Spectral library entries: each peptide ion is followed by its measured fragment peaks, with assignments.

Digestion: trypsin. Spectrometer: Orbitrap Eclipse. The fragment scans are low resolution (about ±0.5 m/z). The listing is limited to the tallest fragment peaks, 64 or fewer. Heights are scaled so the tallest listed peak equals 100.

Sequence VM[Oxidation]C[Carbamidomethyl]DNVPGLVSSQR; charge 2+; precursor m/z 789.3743
```
166.11[10]
247.12[6] (b2+)
314.29[2]
390.27[7] (y3+)
407.19[3] (b3+)
477.32[13] (y4+)
478.28[3] (y4+ 13C)
489.20[3]
522.32[5] (b4+)
537.15[3]
547.23[3]
561.32[3]
572.29[5]
576.38[7] (y5+)
591.29[4]
608.39[4] (a5+)
618.40[3] (b5-H2O+)
619.21[9] (b5-NH3+)
626.39[3]
627.31[3]
636.32[13] (b5+)
637.50[4] (b5+ 13C)
641.03[3]
644.14[5]
653.37[4]
654.43[3]
658.47[2]
671.37[8] (y6-H2O+)
673.36[3]
690.27[5]
695.51[3]
703.16[3]
704.65[3]
705.57[3]
707.48[7]
711.47[2]
713.41[3]
718.38[4] (b6-NH3+)
725.61[3]
735.39[14] (b6+)
736.43[4] (b6+ 13C)
740.49[2]
745.54[3]
746.55[3]
747.79[3]
757.30[8]
758.03[4]
759.35[3]
771.47[5]
772.33[3]
781.01[4]
826.56[4] (y8-NH3+)
843.59[100] (y8+)
844.58[32] (y8+ 13C)
845.68[3]
942.62[5] (y9+)
943.63[3] (y9+ 13C)
1056.69[8] (y10+)
1057.59[3] (y10+ 13C)
1151.62[3]
1171.69[4]
1172.81[3]
1331.79[12] (y12+)
1332.84[7] (y12+ 13C)
```
Confidence in the match: very strong

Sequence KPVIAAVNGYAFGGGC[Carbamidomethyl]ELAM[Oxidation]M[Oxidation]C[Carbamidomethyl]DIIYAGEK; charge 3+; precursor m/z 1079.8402
```
333.15[55] (y3+)
404.24[74] (y4+)
567.40[100] (y5+)
568.43[28] (y5+ 13C)
679.59[61] (b7+)
680.43[53] (y6+)
681.74[49]
704.39[28]
774.23[34]
776.70[28]
781.73[30] (b16++)
793.55[46] (y7+ or b8+)
794.63[28]
804.89[28]
807.89[31]
819.78[30]
828.47[29]
831.74[50]
837.60[32]
845.26[37]
850.60[34] (b9+)
851.67[34]
854.68[36]
863.42[39]
866.53[37]
868.86[43]
877.30[44]
880.99[33]
883.15[46]
885.63[28]
888.22[34]
889.34[29]
890.20[35]
891.35[31]
896.78[29]
899.74[31]
903.76[31]
905.53[35]
909.59[32]
913.71[40]
916.54[28]
921.74[33]
923.71[34]
931.22[35]
939.41[40]
946.36[29]
949.75[29]
1013.66[39] (b10+)
1055.01[33]
1068.58[42] (y9+)
1084.73[54] (b11+)
1085.70[40]
1151.69[29]
1155.20[36]
1214.59[33]
1215.54[52] (y10+)
1216.59[31] (y10+ 13C)
1231.88[38] (b12+)
1233.00[44]
1234.83[28]
1298.81[29]
1363.76[32]
1369.81[28]
1433.79[31] (y12+)
```
Confidence in the match: very strong